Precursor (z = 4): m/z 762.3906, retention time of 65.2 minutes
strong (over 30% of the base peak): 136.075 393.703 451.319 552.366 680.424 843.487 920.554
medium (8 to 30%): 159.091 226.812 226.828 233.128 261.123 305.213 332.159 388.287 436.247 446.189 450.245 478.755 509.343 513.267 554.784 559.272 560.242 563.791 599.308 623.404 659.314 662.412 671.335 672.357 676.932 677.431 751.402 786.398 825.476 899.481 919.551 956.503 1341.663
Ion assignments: 136.08 imm. Y | 159.09 imm. W | 233.13 internal PY-CO | 261.12 internal PY | 305.21 whole tag | 332.16 internal PYA | 393.70 b7(2+) | 446.19 b4 | 450.25 b8(2+) | 451.32 y1 | 478.76 b9(2+) | 513.27 b10-H2O(2+) | 552.37 y2 | 559.27 b5 | 560.24 internal PYAGGN | 563.79 b11-H2O(2+) | 599.31 b12-H2O(2+) | 623.40 y3 | 662.41 y4-H2O | 671.34 b14-H2O(2+) | 672.36 b6 | 680.42 y4 | 751.40 y12(2+) | 786.40 b7 | 825.48 y5-H2O | 843.49 y5 | 899.48 b8 | 956.50 b9 | 1341.66 b14-H2O
Ranking: {"NHGHIINIGSTAGSWPYAGGNVYGATK[+304.2071]": 0.90}
Modified residues: a TMTpro tag on K27; Elemental formula: C130[13C]7H205N37[15N]2O40; Monoisotopic mass: 3045.5382 Da; Error: -1.6 ppm; Matched intensity: 80%; Bonds covered: 12 of 26; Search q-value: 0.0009; Measured neutral mass: 3045.533 Da; Order not shown by the fragments: N1-H4, S10-W15, P16-V22

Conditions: Proteins were digested with trypsin. Data were collected on Orbitrap Fusion Lumos.